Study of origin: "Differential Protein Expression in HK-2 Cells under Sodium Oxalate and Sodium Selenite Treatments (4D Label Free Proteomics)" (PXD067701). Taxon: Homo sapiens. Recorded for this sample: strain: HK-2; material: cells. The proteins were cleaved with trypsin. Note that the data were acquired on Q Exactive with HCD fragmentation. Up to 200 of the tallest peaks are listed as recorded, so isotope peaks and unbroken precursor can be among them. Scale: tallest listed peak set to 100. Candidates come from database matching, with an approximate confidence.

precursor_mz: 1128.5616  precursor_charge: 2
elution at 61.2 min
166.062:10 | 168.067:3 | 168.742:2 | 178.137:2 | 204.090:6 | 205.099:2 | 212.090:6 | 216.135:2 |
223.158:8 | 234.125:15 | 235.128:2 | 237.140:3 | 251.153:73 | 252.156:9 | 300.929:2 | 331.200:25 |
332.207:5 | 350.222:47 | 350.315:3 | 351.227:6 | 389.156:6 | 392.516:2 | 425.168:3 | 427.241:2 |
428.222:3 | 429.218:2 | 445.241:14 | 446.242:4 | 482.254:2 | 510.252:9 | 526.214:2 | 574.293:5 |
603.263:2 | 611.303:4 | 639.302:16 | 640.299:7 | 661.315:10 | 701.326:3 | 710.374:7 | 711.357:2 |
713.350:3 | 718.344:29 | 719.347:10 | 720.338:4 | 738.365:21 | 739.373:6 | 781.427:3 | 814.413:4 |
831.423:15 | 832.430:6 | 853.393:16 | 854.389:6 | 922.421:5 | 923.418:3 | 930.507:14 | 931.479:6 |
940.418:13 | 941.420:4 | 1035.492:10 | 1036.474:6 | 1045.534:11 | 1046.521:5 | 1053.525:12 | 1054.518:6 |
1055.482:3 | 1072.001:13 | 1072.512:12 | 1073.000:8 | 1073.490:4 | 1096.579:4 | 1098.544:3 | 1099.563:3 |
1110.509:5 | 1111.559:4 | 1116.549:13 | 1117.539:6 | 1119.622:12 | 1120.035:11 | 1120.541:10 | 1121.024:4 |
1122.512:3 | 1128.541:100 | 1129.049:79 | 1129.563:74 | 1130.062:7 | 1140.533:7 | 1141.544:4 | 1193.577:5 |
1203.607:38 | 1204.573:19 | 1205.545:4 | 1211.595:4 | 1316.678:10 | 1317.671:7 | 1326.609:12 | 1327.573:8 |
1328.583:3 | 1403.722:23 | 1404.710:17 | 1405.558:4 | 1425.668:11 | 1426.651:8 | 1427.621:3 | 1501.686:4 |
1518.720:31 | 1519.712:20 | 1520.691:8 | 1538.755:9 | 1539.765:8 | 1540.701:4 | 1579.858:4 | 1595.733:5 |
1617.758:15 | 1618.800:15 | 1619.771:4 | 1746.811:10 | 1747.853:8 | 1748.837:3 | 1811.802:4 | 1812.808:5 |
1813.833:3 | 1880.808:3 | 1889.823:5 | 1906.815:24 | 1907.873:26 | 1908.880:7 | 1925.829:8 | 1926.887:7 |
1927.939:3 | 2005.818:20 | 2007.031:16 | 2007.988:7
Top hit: LHVC[Carbamidomethyl]EVDSLSADVLGSENPSK, 0.99
Modifications: carbamidomethylation on C4
Elemental formula: C94H154N26O36S
Mass error: +15.4 ppm
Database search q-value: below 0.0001
Taxon: Homo sapiens
Fragment assignments: 216.135 [y2-H2O], 223.158 [a2], 251.153 [b2], 252.156 [b2 13C], 331.200 [y3], 332.207 [y3 13C], 350.222 [b3], 351.227 [b3 13C], 427.241 [y4-H2O], 428.222 [y4-NH3], 445.241 [y4], 446.242 [y4 13C], 482.254 [a4], 510.252 [b4], 526.214 [internal-HVC[Carbamidomethyl]E], 574.293 [y5], 611.303 [a5], 639.302 [b5], 640.299 [b5 13C], 661.315 [y6], 701.326 [y7-NH3], 710.374 [a6], 713.350 [b13++], 718.344 [y7], 719.347 [y7 13C], 720.338 [b6-H2O], 738.365 [b6], 739.373 [b6 13C], 814.413 [y8-NH3], 831.423 [y8], 832.430 [y8 13C], 853.393 [b7], 854.389 [b7 13C], 922.421 [b8-H2O], 923.418 [b8-H2O 13C], 930.507 [y9], 940.418 [b8], 941.420 [b8 13C], 1035.492 [b9-H2O], 1045.534 [y10], 1053.525 [b9], 1055.482 [b20++], 1072.001 [y20++], 1072.512 [y20++ 13C], 1098.544 [y11-H2O], 1116.549 [y11], 1120.035 [p-NH3++], 1120.541 [p-NH3++ 13C], 1122.512 [b10-H2O], 1140.533 [b10], 1141.544 [b10 13C], 1193.577 [b11-H2O], 1203.607 [y12], 1211.595 [b11], 1316.678 [y13], 1317.671 [y13 13C], 1326.609 [b12], 1403.722 [y14], 1425.668 [b13], 1501.686 [y15-NH3], 1518.720 [y15], 1519.712 [y15 13C], 1538.755 [b14], 1539.765 [b14 13C], 1746.811 [y17], 1889.823 [y18-NH3], 1907.873 [b18-H2O], 1908.880 [b18-H2O 13C]